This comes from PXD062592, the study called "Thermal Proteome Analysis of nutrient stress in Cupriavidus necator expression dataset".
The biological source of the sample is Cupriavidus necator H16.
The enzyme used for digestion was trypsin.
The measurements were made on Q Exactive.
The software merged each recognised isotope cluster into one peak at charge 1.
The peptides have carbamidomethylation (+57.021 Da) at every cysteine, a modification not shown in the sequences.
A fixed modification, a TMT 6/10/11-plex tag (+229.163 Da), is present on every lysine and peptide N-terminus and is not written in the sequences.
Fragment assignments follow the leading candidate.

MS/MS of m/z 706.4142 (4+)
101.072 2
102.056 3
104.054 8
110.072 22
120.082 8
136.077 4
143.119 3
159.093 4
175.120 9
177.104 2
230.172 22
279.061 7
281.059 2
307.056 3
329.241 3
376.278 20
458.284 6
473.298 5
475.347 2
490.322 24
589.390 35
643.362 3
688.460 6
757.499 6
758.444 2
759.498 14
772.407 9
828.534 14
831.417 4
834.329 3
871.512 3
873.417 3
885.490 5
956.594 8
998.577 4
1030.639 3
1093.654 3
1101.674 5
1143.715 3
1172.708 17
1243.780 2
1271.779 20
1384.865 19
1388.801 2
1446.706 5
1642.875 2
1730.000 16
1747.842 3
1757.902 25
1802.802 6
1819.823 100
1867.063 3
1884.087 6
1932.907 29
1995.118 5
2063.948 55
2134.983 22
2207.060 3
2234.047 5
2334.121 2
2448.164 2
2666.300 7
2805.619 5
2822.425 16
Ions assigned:
m/z 175.120: y1 +R
m/z 757.499: y7
m/z 828.534: y8 +A
m/z 956.594: y9 +Q
m/z 1093.654: y10 +H
m/z 458.284: b2 +LD
m/z 1030.639: b5 +KSQ
m/z 1101.674: b6 +A
m/z 1172.708: b7 +A
m/z 1271.779: b8 +V
m/z 1384.865: b9 +L
m/z 1730.000: b12 +MVD
m/z 1867.063: b13 +H
m/z 1995.118: b14 +Q
m/z 1243.780: a8
m/z 101.072: Imm-Q
m/z 104.054: Imm-M
m/z 110.072: Imm-H
m/z 230.172: cleaved tag
Possible sequences:
- LDKSQAAVLMVDHQAGLLSLVR - 0.99
Mods: only the fixed ones; Calculated mass: 2821.6254 Da; Intensity explained: 29%; Backbone bonds with an ion: 11 of 21; Neutral mass: 2821.628 Da; Order not shown by the fragments: L1-D2, K3-Q5, M10-D12, G16-V21